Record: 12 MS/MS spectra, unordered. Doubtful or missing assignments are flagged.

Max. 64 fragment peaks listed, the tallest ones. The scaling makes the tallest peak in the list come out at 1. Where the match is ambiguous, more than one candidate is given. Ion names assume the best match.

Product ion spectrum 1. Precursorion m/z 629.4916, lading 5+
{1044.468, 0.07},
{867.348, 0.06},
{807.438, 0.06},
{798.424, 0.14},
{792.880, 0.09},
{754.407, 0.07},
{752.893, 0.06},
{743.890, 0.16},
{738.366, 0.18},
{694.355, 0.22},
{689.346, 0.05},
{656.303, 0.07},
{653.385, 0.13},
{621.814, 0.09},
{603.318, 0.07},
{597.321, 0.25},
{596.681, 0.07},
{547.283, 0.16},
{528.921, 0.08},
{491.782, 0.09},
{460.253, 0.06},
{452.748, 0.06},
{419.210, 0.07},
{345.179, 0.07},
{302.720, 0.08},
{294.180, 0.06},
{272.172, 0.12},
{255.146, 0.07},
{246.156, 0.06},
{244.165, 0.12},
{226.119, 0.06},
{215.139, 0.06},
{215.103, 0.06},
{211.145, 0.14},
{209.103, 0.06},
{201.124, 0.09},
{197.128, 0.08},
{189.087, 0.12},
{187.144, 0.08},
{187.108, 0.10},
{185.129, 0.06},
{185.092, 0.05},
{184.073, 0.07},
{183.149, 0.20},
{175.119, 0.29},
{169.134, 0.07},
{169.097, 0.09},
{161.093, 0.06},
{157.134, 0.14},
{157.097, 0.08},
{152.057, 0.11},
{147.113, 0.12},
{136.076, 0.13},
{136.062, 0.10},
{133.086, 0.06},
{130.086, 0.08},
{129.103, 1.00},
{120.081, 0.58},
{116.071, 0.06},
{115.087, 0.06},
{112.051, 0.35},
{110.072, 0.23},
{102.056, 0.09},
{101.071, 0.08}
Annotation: y1 = 175.119, y2 = 272.172, y4 = 460.253, y5 = 547.283, y6 = 694.355, y7 = 807.438, y8 2+ = 452.748, b2 = 157.097, b8 = 754.407, y2-NH3 = 255.146, b3-H2O = 226.119, a2 = 129.103, E immonium = 102.056, H immonium = 110.072, F immonium = 120.081
Proposed peptide: GVSDKPVAPEEMS(+79.97)PHPDDTPAPLFSTSPR at M+2 - 55%; GVSDKPVAPEEMSPHPDDT(+79.97)PAPLFSTSPR at M+2 - 30%
The site of the modification is ambiguous.

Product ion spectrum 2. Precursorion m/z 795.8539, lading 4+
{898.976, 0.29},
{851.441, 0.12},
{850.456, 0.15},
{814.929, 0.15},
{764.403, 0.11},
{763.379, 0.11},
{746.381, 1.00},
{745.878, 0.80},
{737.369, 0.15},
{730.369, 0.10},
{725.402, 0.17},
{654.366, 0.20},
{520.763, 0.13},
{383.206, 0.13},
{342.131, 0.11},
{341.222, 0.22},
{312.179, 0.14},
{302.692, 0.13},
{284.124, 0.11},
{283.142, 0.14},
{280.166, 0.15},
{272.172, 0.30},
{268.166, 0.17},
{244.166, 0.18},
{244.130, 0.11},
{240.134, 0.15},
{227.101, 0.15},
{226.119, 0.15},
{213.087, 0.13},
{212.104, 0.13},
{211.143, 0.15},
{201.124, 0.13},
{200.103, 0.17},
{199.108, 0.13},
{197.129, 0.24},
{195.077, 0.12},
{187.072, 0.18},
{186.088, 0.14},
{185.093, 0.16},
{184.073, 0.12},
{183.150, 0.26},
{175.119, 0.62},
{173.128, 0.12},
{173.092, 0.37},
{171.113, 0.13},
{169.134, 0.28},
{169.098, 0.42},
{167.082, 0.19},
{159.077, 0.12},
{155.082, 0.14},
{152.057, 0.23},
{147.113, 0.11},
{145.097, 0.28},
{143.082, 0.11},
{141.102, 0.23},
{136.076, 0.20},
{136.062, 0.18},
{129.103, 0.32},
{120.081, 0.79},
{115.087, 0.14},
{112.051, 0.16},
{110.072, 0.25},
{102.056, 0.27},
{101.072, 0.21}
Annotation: y1 = 175.119, y14 2+ = 764.403, y15 2+ = 814.929, y16 2+ = 850.456, y17 2+ = 898.976, b2 = 159.077, Q immonium = 101.072, E immonium = 102.056, H immonium = 110.072, Y immonium = 136.076
Proposed peptide: GTGY(+79.97)SDHENPEDPATIGRPQTVAPQSSMR at M+2 - 35%; GTGYS(+79.97)DHENPEDPATIGRPQTVAPQSSMR at M+2 - 20%
The site of the modification is ambiguous.

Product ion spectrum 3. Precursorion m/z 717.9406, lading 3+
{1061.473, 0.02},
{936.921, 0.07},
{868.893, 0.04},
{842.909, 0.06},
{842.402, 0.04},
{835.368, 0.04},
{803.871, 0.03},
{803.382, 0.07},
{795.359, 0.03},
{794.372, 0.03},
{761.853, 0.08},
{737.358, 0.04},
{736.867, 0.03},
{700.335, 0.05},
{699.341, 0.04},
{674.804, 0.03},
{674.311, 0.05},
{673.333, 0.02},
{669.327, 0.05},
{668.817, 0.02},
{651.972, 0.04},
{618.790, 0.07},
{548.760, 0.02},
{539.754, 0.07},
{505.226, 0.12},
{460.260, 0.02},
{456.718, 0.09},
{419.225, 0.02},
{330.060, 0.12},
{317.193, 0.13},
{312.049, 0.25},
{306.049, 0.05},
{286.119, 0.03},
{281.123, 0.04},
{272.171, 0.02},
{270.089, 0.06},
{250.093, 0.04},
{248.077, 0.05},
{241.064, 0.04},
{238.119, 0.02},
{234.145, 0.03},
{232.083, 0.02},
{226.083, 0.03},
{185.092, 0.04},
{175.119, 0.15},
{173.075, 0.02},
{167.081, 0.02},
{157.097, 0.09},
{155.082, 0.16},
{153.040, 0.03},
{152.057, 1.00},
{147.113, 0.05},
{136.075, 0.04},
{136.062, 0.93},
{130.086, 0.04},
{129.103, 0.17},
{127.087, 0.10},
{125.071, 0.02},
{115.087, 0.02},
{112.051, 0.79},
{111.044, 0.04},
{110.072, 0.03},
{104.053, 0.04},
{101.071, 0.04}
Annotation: no ion series assigned
Proposed peptide: no peptide assigned

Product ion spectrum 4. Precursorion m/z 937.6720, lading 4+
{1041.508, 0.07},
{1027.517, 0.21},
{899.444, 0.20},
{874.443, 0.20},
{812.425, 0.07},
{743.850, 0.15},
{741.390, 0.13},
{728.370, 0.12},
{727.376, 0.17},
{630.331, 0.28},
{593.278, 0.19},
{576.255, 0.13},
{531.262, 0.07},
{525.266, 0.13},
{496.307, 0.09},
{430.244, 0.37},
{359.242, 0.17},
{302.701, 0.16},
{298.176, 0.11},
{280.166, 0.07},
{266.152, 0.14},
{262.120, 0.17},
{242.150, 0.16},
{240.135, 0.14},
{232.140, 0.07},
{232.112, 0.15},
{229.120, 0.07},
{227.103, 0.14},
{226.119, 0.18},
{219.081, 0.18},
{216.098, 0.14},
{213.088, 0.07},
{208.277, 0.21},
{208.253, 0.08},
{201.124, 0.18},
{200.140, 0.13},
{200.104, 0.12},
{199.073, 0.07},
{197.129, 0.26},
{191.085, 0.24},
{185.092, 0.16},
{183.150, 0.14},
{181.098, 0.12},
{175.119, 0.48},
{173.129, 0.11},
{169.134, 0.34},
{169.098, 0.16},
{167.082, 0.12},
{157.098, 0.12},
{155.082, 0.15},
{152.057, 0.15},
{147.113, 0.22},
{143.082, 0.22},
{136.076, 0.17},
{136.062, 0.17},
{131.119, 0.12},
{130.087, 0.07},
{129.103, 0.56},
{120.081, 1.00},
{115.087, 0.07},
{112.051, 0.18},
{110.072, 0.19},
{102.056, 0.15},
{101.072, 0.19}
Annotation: no ion series assigned
Proposed peptide: none found

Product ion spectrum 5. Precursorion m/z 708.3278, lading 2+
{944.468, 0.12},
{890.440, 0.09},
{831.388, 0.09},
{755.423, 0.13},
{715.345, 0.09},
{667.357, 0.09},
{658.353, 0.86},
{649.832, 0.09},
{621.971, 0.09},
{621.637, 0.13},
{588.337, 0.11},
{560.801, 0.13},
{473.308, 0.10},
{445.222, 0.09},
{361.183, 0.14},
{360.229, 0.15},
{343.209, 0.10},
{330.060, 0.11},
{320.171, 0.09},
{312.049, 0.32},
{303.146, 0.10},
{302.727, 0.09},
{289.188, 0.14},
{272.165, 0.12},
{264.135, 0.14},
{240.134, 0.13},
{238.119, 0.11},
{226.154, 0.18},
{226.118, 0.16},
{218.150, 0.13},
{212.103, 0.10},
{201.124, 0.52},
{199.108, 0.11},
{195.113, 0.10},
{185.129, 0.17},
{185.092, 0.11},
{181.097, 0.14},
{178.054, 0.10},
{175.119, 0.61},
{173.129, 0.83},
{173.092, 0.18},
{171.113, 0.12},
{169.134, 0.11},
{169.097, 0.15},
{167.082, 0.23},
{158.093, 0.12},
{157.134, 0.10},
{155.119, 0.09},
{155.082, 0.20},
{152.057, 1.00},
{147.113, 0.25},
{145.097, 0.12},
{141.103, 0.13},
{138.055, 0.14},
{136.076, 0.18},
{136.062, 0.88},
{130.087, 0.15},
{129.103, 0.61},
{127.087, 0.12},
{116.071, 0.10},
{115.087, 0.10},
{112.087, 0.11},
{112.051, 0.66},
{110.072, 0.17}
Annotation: y1 = 147.113, y2 = 218.150, y3 = 289.188, y4 = 360.229, y5 = 473.308, y6 = 588.337, b2 = 201.124, b3 = 272.165, y1-H2O = 129.103, y1-NH3 = 130.087, y10-H3PO4 = 944.468, a2 = 173.129
Proposed peptide: SLATDS(+79.97)TADLAAAK at M+1 - 70%; SLATDST(+79.97)ADLAAAK at M+1 - 15%; SLAT(+79.97)DSTADLAAAK at M+1 - 10%
The site of the modification is ambiguous.

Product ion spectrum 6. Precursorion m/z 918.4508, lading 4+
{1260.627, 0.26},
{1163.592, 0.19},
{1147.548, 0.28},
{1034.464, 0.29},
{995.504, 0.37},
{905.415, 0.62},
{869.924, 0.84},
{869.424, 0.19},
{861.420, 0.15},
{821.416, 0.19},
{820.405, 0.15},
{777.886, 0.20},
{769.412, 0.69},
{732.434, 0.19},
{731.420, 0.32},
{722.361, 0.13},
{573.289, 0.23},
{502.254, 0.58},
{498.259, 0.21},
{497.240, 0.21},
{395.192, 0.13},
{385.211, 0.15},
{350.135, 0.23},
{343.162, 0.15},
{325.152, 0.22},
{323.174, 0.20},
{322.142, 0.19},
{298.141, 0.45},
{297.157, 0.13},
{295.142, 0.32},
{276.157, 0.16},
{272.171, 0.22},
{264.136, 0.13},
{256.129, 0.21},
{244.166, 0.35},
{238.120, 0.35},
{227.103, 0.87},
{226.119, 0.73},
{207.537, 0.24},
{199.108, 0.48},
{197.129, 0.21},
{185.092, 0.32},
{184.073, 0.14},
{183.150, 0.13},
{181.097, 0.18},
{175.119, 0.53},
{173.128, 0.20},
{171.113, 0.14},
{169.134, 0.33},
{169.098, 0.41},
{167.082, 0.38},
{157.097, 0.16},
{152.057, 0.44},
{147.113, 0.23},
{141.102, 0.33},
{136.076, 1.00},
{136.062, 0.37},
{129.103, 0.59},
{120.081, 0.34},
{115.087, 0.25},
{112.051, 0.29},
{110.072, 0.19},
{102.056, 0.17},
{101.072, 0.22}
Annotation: y1 = 147.113, y2 = 276.157, y4 = 502.254, y5 = 573.289, y7 = 769.412, y7 2+ = 385.211, y9 = 995.504, y9 2+ = 498.259, y11 = 1163.592, b17 2+ = 869.924, y1-H2O = 129.103, b6-H3PO4 = 497.240, b17-NH3 2+ = 861.420, int(APS-H2O) = 238.120, int(APS) = 256.129, int(PEA) = 298.141, int(PQP) = 323.174, int(PSAS) = 343.162, int(PEAP) = 395.192, Q immonium = 101.072, E immonium = 102.056
Proposed peptide: SSGS(+79.97)PVPSPVKAPLQEPQPEAPSASPAPEPVAPEEK at M+2 - 45%; SSGSPVPS(+79.97)PVKAPLQEPQPEAPSASPAPEPVAPEEK at M+2 - 25%; SS(+79.97)GSPVPSPVKAPLQEPQPEAPSASPAPEPVAPEEK at M+2 - 10%; S(+79.97)SGSPVPSPVKAPLQEPQPEAPSASPAPEPVAPEEK at M+2 - 5%
The site of the modification is ambiguous.

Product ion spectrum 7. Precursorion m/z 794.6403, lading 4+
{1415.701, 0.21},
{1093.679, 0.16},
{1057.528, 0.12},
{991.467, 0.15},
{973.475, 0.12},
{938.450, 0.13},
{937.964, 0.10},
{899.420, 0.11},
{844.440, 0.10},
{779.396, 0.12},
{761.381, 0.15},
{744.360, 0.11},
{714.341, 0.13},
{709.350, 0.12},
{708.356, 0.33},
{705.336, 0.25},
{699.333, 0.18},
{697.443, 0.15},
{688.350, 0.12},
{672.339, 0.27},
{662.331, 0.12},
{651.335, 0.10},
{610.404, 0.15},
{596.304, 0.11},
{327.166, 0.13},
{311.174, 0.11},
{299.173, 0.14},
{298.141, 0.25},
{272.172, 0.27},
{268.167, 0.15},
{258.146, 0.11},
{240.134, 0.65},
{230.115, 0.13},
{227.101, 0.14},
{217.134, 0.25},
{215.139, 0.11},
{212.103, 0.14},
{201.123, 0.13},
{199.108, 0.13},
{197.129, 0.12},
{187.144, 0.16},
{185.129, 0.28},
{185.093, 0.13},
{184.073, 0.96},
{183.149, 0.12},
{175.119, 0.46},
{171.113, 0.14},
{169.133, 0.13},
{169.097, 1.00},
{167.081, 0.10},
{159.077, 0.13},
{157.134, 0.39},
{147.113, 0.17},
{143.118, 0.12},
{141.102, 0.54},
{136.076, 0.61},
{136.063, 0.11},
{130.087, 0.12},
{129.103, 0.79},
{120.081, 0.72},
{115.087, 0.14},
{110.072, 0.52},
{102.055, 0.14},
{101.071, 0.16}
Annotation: y1 = 147.113, y5 = 662.331, y8 = 991.467, y13 = 1415.701, y13 2+ = 708.356, y15 2+ = 779.396, y18 2+ = 937.964, y19 2+ = 973.475, y21 2+ = 1057.528, y21 3+ = 705.336, b2 = 185.129, b3 = 299.173, b6 = 596.304, y1-H2O = 129.103, y1-NH3 = 130.087, y2-H2O = 258.146, b9-H2O = 899.420, a2 = 157.134, int(ASA-H2O) = 212.103, int(ASA) = 230.115, int(AAP) = 240.134, int(PEA) = 298.141, int(AAPA) = 311.174, int(SAAP) = 327.166, E immonium = 102.055, Y immonium = 136.076
Proposed peptide: IANPEAYASAAPAASTEAAPAAGKAEEKEEEK at M+3 - 90%
Modifications: none
Formula: C135H214N36O52
Order not fixed by the main ion series: I1-A2, P4-A6, Y7-A11, P12-A13, S15-E17, P20-K24, A25-E27, K28-E31

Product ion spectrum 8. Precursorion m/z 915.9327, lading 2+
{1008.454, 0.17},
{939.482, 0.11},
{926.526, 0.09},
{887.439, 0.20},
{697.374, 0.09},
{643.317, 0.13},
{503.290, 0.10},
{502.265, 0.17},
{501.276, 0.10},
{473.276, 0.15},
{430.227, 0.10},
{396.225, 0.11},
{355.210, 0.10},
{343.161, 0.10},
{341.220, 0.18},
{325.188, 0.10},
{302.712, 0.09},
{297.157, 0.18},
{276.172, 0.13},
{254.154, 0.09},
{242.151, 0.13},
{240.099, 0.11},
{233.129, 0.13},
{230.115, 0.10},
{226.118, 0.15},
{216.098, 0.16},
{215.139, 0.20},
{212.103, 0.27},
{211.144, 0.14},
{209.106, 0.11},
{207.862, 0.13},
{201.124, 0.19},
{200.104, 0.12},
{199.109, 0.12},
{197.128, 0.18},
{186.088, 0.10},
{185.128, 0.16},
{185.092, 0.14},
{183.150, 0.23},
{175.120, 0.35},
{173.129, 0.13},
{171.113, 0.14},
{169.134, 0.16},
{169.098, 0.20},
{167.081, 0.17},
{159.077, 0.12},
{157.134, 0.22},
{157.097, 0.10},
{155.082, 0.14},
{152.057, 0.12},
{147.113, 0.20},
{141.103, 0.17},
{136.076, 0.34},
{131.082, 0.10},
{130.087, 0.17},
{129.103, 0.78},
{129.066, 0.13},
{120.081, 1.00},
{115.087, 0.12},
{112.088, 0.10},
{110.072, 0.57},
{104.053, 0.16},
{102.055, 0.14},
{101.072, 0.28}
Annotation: y1 = 147.113, y3 = 355.210, y7 = 643.317, y9 = 887.439, b2 = 185.128, b3 = 242.151, y1-H2O = 129.103, y1-NH3 = 130.087, y2-NH3 = 201.124, b4-H2O = 325.188, b5-H2O = 396.225, a2 = 157.134, int(GTA-H2O) = 212.103, int(GTA) = 230.115, H immonium = 110.072, F immonium = 120.081
Proposed peptide: ALGTAFKSS(+79.97)PFGGSSHAK at M+1 - 50%; ALGTAFKS(+79.97)SPFGGSSHAK at M+1 - 30%
The site of the modification is ambiguous.

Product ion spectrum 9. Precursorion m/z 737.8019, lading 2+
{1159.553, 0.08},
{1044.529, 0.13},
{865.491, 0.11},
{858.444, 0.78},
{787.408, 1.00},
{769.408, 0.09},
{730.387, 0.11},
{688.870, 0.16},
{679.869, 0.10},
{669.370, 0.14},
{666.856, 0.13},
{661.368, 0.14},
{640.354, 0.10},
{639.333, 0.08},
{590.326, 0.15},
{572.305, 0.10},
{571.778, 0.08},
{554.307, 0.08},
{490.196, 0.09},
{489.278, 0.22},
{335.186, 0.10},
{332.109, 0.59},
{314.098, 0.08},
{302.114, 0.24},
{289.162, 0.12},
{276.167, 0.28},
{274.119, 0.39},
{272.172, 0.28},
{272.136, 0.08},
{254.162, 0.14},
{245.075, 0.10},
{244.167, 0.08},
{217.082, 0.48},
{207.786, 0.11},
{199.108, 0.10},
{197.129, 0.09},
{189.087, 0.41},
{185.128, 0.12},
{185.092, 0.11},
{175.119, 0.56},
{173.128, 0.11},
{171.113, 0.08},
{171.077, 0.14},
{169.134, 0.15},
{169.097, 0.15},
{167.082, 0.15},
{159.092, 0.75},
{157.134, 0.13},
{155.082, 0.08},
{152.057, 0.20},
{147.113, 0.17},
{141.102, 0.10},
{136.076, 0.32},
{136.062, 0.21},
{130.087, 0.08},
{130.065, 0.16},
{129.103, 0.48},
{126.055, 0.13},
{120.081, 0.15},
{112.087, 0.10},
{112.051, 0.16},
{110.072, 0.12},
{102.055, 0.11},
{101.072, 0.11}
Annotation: y1 = 175.119, y2 = 289.162, y4 = 489.278, y5 = 590.326, y6 = 661.368, b2 = 217.082, b3 = 332.109, y2-NH3 = 272.136, y7-H3PO4 = 730.387, y8-H3PO4 = 787.408, y9-H3PO4 = 858.444, y10-H3PO4 = 1044.529, y11-H3PO4 = 1159.553, b3-H2O = 314.098, a2 = 189.087, int(ED) = 245.075, int(DW-CO) = 274.119, int(DW) = 302.114, E immonium = 102.055, R-NH3 immonium = 112.087, W immonium = 159.092
Proposed peptide: SEDWAGS(+79.97)ATSLNR at M+1 - 99%
Modifications: phosphorylation on S7
Formula: C57H89N18O26P
Order not fixed by the main ion series: S1-E2, W4-S7, S10-L11

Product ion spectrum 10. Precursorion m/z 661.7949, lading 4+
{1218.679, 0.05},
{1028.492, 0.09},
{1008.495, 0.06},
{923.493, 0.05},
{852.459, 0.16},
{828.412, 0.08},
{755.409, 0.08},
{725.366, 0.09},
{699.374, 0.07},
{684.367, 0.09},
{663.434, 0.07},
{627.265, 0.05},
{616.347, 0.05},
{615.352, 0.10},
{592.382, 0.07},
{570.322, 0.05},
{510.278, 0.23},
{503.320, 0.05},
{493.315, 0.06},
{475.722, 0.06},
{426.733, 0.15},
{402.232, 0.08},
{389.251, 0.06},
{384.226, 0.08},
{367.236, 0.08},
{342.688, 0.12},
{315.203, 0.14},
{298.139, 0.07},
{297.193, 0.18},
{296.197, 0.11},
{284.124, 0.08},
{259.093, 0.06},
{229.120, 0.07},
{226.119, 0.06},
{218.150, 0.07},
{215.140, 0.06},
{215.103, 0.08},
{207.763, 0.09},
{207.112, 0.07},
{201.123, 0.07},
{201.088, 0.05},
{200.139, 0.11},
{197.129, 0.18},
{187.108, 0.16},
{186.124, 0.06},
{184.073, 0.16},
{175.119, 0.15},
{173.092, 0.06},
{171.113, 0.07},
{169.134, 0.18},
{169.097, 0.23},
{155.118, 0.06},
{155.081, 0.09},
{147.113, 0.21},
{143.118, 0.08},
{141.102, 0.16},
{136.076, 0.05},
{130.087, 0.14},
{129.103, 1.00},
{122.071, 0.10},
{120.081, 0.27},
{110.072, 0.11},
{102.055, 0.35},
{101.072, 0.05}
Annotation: y1 = 175.119, y4 = 510.278, y6 = 725.366, y9 = 1008.495, a2 = 207.112, Q immonium = 101.072, E immonium = 102.055, H immonium = 110.072, F immonium = 120.081
Proposed peptide: SFSHASRPDS(+79.97)PVTGEPGESQPTHR at M+1 - 25%; S(+79.97)FSHASRPDSPVTGEPGESQPTHR at M+1 - 15%; SFS(+79.97)HASRPDSPVTGEPGESQPTHR at M+1 - 5%; SFSHAS(+79.97)RPDSPVTGEPGESQPTHR at M+1 - 5%
The site of the modification is ambiguous.

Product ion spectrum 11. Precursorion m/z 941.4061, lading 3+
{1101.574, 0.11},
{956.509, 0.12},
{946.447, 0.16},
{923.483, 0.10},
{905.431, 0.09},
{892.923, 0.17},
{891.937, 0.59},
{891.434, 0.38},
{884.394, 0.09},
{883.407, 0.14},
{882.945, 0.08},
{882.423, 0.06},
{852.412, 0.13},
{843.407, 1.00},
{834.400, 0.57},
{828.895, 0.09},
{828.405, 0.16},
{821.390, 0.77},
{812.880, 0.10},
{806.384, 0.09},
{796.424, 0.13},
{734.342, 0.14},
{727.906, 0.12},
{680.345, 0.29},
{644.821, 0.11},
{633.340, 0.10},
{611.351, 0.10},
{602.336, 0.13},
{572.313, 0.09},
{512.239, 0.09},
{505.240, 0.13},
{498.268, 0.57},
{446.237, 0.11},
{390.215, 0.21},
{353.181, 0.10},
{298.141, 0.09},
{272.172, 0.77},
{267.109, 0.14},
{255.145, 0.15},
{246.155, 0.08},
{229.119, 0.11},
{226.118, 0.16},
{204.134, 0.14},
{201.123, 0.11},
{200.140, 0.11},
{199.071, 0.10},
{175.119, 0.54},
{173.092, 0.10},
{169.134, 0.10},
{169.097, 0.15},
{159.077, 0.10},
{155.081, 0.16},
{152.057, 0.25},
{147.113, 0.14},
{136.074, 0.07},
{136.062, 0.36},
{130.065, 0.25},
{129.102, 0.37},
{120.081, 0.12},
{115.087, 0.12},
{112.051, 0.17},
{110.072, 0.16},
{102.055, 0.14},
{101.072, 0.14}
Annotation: y1 = 175.119, y2 = 272.172, y4 = 498.268, y5 = 611.351, y7 = 796.424, y2-NH3 = 255.145, E immonium = 102.055
Proposed peptide: LEGNDTTTPPSAVDTDT(+79.97)DDANLPEPR at M+1 - 30%; LEGNDTTTPPSAVDT(+79.97)DTDDANLPEPR at M+1 - 20%
The site of the modification is ambiguous.

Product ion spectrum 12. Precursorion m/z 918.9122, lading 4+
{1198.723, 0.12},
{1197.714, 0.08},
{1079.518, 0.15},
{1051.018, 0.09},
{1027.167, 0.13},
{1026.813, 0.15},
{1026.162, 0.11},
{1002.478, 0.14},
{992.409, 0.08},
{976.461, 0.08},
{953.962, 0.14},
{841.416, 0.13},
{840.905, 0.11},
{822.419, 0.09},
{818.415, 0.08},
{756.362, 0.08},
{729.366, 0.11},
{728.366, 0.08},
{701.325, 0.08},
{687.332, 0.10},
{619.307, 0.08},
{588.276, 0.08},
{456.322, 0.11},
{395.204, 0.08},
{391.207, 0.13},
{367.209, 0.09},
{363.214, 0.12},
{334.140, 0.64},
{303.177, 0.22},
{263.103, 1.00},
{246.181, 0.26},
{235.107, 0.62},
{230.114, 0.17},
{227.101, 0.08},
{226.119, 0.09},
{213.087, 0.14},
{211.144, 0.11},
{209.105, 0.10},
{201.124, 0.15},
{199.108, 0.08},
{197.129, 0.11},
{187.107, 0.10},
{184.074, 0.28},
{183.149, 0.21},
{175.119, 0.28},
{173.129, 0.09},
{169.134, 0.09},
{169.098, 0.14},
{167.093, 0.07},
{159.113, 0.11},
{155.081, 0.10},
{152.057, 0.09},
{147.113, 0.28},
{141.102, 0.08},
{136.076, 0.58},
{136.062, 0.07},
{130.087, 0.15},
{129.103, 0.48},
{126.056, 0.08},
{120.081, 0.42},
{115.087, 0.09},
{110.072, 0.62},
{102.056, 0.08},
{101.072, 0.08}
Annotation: y1 = 175.119, y2 = 303.177, y19 3+ = 701.325, b2 = 263.103, b3 = 334.140, y9-H3PO4 = 1002.478, y16-H3PO4 2+ = 840.905, y18-H3PO4 2+ = 953.962, y20-H3PO4 2+ = 1051.018, y21-H3PO4 2+ = 1079.518, a2 = 235.107, int(PA-CO) = 141.102, int(GP) = 155.081, int(PA) = 169.098, int(PV-CO) = 169.134, int(PV) = 197.129, int(PE-CO) = 199.108, int(PE) = 227.101, int(PVGH) = 391.207, int(PVGHPM) = 619.307, Q immonium = 101.072, E immonium = 102.056, H immonium = 110.072, F immonium = 120.081, Y immonium = 136.076
Proposed peptide: DFAYPVGHPMHYGPPPEPSRPPSGMTT(+79.97)PASEQR at M+2 - 15%; DFAYPVGHPMHYGPPPEPSRPPSGMT(+79.97)TPASEQR at M+2 - 5%; DFAYPVGHPMHYGPPPEPS(+79.97)RPPSGMTTPASEQR at M+2 - 5%
The site of the modification is ambiguous.

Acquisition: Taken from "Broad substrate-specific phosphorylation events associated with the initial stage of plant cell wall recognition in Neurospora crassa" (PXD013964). The specimen is from Neurospora crassa. The protein sample was treated with trypsin for digestion. The peptides were measured on Q Exactive.